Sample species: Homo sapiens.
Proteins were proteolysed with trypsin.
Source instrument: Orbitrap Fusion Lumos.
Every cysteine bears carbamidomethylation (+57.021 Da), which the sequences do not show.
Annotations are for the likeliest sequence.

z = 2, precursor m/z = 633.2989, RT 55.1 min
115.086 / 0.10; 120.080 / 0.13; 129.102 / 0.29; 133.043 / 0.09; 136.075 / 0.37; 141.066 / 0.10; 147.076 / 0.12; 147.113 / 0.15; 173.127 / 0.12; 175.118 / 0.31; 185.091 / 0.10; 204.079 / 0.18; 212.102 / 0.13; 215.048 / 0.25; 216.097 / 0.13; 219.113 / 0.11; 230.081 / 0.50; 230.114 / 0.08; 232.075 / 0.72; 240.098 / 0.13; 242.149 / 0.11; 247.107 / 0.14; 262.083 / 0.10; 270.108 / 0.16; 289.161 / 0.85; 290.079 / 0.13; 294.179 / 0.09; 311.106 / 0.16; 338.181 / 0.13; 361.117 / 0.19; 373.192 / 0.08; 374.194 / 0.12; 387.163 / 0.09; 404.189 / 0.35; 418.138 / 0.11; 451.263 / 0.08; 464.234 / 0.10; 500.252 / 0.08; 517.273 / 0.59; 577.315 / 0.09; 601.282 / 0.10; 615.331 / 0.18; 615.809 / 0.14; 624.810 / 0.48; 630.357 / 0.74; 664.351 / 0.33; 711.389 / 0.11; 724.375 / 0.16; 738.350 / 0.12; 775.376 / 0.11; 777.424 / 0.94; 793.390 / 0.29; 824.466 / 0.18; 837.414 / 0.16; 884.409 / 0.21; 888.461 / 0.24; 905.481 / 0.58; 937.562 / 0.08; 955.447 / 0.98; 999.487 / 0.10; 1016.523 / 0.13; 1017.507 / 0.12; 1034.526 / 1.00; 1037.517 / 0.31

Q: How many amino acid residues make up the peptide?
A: 10 amino acid residues.

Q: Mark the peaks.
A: 1034.53 (y8); 777.42 (y6); 289.16 (y2); 630.36 (y5); 232.08 (b2); 517.27 (y4); 905.48 (y7); 404.19 (y3); 175.12 (y1); 888.46 (y7-NH3); 361.12 (b3); 204.08 (a2); 1016.52 (y8-H2O); 120.08 (immonium F); 290.08 (int CE); 1017.51 (y8-NH3); 418.14 (int CEQ); 262.08 (int CE-CO); 133.04 (immonium C(cam)); 387.16 (y3-NH3)

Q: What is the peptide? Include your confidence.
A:
- ACEQFLLDNR: 99%